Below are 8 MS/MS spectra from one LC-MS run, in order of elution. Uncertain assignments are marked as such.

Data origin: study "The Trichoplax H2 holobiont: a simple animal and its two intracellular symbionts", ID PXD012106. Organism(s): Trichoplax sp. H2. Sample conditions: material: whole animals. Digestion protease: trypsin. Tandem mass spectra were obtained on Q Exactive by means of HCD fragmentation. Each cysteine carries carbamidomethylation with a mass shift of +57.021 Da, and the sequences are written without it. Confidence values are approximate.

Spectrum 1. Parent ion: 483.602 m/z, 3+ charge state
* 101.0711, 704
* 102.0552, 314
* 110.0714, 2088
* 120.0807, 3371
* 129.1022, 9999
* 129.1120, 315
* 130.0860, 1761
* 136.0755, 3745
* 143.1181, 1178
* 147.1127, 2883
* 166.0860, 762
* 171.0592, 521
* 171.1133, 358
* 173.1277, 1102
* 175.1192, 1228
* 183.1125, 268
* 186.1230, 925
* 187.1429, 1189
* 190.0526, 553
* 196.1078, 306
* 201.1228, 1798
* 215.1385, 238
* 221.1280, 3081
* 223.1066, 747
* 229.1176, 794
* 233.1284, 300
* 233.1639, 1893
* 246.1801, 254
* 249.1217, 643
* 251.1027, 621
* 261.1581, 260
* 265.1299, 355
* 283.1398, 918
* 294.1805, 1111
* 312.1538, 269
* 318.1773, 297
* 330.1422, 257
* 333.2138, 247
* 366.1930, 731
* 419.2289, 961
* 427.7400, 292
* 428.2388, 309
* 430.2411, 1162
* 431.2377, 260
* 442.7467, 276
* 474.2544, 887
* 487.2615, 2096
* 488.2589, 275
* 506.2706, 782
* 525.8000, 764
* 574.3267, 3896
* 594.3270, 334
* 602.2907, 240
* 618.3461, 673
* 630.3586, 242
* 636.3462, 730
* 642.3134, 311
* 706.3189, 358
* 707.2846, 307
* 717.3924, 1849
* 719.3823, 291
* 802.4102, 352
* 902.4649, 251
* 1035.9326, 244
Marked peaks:
m/z 102.0552: imm(E)
m/z 110.0714: imm(H)
m/z 129.1022: y1-H2O
m/z 130.0860: y1-NH3
m/z 147.1127: y1
m/z 246.1801: y2
m/z 283.1398: b3-H2O
m/z 294.1805: int(PPV)
m/z 333.2138: y3
m/z 366.1930: b7(2+)
m/z 419.2289: y8-NH3(2+)
m/z 427.7400: y8(2+)
m/z 428.2388: y8(2+) 13C
m/z 431.2377: int(PPVH)
m/z 525.8000: y10(2+)
m/z 574.3267: y11(2+)
m/z 594.3270: b6
m/z 618.3461: y6
Candidates:
1. DGKPPVHVEGVSVK selected as M+1 (confidence 0.99)
Intensity explained: 42%
Neutral mass: 1447.784 Da (M+1 peak)

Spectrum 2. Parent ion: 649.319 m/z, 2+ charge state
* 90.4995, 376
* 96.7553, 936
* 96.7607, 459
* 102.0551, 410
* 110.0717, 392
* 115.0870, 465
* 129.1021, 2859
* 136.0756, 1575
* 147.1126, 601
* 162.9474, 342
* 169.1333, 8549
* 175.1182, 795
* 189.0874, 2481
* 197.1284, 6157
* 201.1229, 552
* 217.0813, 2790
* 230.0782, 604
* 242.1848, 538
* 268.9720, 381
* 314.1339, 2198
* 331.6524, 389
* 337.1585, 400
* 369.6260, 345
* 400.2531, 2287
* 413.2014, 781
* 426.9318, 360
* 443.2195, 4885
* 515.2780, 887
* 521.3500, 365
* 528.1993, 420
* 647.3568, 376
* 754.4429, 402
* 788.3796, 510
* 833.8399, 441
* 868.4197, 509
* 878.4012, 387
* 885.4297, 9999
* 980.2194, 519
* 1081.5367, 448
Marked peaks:
m/z 102.0551: imm(E)
m/z 129.1021: y1-H2O
m/z 147.1126: y1
m/z 169.1333: int(PV-CO)
m/z 189.0874: a2
m/z 197.1284: int(PV)
m/z 217.0813: b2
m/z 314.1339: b3
m/z 400.2531: y4
m/z 413.2014: b4
m/z 443.2195: y9(2+)
m/z 515.2780: y5
m/z 788.3796: y8
m/z 885.4297: y9
m/z 1081.5367: y11
Candidates:
1. SEPVPASN(+0.98)DGPVK (confidence 0.95)
Intensity explained: 79%
Neutral mass: 1296.623 Da

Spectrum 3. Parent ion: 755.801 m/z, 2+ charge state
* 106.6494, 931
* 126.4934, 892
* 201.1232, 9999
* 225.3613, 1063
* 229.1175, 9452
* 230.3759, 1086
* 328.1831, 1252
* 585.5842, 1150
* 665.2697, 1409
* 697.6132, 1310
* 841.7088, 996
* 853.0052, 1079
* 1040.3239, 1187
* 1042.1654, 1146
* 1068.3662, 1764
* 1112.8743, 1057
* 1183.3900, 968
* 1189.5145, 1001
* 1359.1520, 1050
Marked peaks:
m/z 201.1232: a2
m/z 229.1175: b2
m/z 328.1831: b3
m/z 665.2697: y6
m/z 1068.3662: y10
m/z 1183.3900: y11
Candidates:
1. DLVN(+0.98)GACDDGGM(+15.99)NR (confidence 0.55)
Neutral mass: 1509.587 Da

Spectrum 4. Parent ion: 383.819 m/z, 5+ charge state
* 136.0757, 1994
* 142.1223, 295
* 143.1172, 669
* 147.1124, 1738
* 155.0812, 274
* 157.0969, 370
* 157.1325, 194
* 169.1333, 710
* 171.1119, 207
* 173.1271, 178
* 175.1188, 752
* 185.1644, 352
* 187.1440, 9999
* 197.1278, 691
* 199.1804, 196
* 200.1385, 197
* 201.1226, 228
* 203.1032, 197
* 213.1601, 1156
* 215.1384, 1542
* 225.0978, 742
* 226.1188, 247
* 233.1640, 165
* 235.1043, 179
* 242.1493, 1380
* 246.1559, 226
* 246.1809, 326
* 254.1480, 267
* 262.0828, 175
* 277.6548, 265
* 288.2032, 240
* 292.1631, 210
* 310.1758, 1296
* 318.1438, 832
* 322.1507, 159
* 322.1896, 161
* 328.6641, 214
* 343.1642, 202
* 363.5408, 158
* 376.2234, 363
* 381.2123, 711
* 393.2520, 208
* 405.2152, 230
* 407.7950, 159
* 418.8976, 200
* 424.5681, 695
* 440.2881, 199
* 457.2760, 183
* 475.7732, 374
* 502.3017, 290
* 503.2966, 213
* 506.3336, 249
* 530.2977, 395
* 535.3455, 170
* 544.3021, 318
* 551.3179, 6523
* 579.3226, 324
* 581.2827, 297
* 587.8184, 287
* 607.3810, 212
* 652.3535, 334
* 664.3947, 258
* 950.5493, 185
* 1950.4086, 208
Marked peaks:
m/z 136.0757: imm(Y)
m/z 147.1124: y1
m/z 185.1644: a2
m/z 213.1601: b2
m/z 376.2234: b3
m/z 424.5681: y11(3+)
m/z 475.7732: y8(2+)
m/z 502.3017: a5
m/z 530.2977: b5
m/z 544.3021: y9(2+)
m/z 587.8184: y10(2+)
m/z 950.5493: y8
Candidates:
1. VLYPGLPSHPQHEIAKK selected as M+1 (confidence 0.99)
Intensity explained: 19%
Neutral mass: 1914.059 Da (M+1 peak)

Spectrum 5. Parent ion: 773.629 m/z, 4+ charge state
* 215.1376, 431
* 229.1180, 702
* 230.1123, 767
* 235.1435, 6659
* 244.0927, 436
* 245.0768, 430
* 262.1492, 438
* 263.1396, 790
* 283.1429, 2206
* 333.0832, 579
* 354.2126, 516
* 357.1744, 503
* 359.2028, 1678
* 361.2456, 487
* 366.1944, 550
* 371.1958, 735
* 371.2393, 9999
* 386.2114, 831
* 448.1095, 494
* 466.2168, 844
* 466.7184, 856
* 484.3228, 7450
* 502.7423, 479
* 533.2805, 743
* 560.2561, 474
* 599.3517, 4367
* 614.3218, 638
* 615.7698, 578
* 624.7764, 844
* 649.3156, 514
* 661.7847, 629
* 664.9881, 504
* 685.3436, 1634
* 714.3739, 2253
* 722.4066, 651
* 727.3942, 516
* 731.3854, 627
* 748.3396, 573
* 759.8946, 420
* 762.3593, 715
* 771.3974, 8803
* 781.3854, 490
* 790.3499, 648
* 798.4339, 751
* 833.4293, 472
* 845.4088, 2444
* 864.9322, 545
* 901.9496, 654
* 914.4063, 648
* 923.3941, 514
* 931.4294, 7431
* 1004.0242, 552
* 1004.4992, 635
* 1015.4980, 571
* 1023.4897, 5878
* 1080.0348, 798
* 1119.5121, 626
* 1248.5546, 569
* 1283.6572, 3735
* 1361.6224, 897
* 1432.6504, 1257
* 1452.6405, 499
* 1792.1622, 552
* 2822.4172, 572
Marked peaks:
m/z 229.1180: int(DL)
m/z 230.1123: b2
m/z 244.0927: int(QD)
m/z 245.0768: int(DE)
m/z 333.0832: int(CGD)
m/z 354.2126: y3-NH3
m/z 357.1744: int(LQD)
m/z 366.1944: b6(2+)
m/z 371.2393: y3
m/z 386.2114: b3
m/z 448.1095: int(CGDD)
m/z 466.2168: y8(2+)
m/z 466.7184: y8(2+) 13C
m/z 484.3228: y4
m/z 502.7423: b9(2+)
m/z 533.2805: b4
m/z 560.2561: b10(2+)
m/z 599.3517: y5
m/z 615.7698: b11-H2O(2+)
m/z 624.7764: b11(2+)
m/z 714.3739: y6
m/z 731.3854: b6
m/z 771.3974: y7
m/z 845.4088: b15(2+)
m/z 864.9322: y15(2+)
m/z 901.9496: b16(2+)
m/z 914.4063: y8-NH3
m/z 931.4294: y8
m/z 1023.4897: b18(2+)
m/z 1080.0348: b19(2+)
m/z 1119.5121: b10
m/z 1248.5546: b11
m/z 1361.6224: b12
m/z 1432.6504: b13
Candidates:
1. TQRFPTGTDDELAKELQDLCGDDIPVR selected as M+2 (confidence 0.99)
Intensity explained: 69%
Neutral mass: 3090.487 Da (M+2 peak)

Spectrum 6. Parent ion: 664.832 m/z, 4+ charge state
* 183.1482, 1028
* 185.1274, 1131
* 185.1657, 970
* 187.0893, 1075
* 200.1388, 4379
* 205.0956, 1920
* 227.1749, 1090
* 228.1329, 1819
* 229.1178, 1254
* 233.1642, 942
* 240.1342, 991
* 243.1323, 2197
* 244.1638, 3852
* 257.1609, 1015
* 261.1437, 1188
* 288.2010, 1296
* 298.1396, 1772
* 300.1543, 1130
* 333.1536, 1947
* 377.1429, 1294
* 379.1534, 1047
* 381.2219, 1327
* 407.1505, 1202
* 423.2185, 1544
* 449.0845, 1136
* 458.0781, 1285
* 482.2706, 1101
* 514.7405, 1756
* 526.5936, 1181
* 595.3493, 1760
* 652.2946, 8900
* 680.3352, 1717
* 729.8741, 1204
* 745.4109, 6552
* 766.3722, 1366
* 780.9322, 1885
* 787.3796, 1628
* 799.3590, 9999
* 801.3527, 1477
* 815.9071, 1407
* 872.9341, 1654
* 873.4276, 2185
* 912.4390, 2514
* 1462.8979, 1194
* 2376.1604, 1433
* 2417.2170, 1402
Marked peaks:
m/z 300.1543: int(ALD)
m/z 377.1429: int(FND)
m/z 407.1505: int(N(+0.98)GYA)
m/z 423.2185: y3
m/z 652.2946: y5
m/z 766.3722: b14(2+)
m/z 799.3590: y6
m/z 815.9071: b15(2+)
m/z 872.9341: b16(2+)
m/z 912.4390: y7
Candidates:
1. ATN(+0.98)GYALDKQHIFAVNLFNDFEK (confidence 0.70)
Neutral mass: 2655.299 Da

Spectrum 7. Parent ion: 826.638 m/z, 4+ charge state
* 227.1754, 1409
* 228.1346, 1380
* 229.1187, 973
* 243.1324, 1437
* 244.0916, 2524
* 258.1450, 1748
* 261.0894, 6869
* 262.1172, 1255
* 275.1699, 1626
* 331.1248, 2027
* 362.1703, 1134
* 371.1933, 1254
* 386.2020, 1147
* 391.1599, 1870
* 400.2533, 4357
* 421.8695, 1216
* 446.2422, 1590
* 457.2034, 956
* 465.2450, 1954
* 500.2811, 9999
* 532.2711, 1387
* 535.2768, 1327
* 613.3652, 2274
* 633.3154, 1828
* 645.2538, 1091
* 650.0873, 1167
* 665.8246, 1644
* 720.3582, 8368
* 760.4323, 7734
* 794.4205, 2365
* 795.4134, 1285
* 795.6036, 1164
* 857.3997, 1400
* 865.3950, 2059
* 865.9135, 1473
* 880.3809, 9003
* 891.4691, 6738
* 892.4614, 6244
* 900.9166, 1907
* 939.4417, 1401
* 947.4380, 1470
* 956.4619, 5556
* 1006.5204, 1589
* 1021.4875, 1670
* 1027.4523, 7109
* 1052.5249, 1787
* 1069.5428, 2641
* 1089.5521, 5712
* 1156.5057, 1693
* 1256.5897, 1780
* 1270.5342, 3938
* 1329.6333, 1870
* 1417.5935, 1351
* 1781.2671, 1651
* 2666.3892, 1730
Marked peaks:
m/z 258.1450: y2-NH3
m/z 275.1699: y2
m/z 331.1248: int(NES)
m/z 386.2020: y3-H2O
m/z 391.1599: int(EFN)
m/z 457.2034: int(VNNE)
m/z 532.2711: y4
m/z 633.3154: y5
m/z 720.3582: y6
m/z 880.3809: y7
m/z 939.4417: b9-NH3
m/z 956.4619: b9
m/z 1027.4523: y8
m/z 1052.5249: b10-NH3
m/z 1069.5428: b10
m/z 1156.5057: y9
m/z 1270.5342: y10
m/z 1329.6333: b12
m/z 1417.5935: y11
Candidates:
1. VIVNNESAEIMEILNSEFNEFCSTQEQK selected as M+1 (confidence 0.90)
Intensity explained: 38%
Neutral mass: 3302.523 Da (M+1 peak)

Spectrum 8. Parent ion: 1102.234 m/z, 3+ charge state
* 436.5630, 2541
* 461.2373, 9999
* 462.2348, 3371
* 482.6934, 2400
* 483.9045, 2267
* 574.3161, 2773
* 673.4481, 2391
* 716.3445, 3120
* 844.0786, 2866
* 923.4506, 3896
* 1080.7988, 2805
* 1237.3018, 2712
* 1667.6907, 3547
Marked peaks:
m/z 461.2373: y4
m/z 462.2348: y7(2+)
m/z 574.3161: y5
m/z 923.4506: y7
Candidates:
1. KLPN(+0.98)ELVM(+15.99)LIADAVLGSDDQQIWYIADQK selected as M+1 (confidence 0.30)
2. KLPNELVM(+15.99)LIADAVLGSDDQQIWYIADQK selected as M+2 (confidence 0.15)
3. KLPNELVM(+15.99)LIADAVLGSDDQ(+0.98)QIWYIADQK selected as M+1 (confidence 0.10)
4. KLPNELVM(+15.99)LIADAVLGSDDQQ(+0.98)IWYIADQK selected as M+1 (confidence 0.05)
Neutral mass: 3303.680 Da (M+1 peak)